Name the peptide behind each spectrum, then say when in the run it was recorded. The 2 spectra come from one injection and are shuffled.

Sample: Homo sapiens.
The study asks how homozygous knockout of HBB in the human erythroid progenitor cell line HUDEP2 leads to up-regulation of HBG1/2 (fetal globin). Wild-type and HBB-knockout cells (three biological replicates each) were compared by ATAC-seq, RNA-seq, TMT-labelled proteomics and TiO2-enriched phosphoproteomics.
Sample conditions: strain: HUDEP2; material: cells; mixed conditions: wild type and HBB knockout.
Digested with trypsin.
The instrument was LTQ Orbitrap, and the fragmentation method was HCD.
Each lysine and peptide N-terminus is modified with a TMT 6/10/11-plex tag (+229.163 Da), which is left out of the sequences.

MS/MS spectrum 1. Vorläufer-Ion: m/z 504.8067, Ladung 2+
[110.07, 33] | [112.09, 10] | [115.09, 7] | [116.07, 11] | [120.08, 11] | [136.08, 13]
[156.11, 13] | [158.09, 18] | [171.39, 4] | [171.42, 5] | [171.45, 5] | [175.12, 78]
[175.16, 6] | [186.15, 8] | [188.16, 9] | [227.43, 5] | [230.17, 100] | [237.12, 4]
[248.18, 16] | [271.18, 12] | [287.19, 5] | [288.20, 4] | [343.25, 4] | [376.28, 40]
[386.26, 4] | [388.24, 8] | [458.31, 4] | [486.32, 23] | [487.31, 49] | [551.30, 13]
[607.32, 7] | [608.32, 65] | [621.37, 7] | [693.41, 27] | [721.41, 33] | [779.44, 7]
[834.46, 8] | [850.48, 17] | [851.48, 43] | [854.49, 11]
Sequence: GTYGLLR - 99%
Interpreted peaks:
230.17,cleaved tag
175.12,y(1)
608.32,b(4)
721.41,b(5)
693.41,a(5)
158.09,y(1)-NH3
136.08,imm(Y)
551.30,b(3)
271.18,y(2)-NH3
112.09,imm(R-NH3)
388.24,b(2)
621.37,y(5)
287.19,b(1)
288.20,y(2)
458.31,y(4)
Elution time: 59.8 minutes

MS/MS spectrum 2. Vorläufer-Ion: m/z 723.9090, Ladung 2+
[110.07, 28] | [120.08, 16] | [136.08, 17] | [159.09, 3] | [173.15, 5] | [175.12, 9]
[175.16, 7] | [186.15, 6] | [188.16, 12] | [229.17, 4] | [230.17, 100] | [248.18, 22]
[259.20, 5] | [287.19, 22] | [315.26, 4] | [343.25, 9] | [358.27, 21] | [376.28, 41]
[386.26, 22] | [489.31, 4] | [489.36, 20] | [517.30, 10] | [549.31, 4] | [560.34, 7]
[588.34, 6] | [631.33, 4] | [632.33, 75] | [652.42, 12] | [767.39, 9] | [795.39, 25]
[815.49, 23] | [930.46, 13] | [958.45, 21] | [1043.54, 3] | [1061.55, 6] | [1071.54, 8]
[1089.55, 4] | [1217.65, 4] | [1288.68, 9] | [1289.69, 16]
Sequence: GVMDYYLK - 99%
Interpreted peaks:
230.17,cleaved tag
632.33,b(4)
376.28,y(1)
795.39,b(5)
815.49,y(4)
287.19,b(1)
386.26,b(2)
358.27,a(2)
958.45,b(6)
489.36,y(2)
136.08,imm(Y)
930.46,a(6)
652.42,y(3)
517.30,b(3)
767.39,a(5)
1071.54,b(7)
1061.55,y(6)
259.20,a(1)
489.31,a(3)
1043.54,y(6)-H2O
Elution time: 87.2 minutes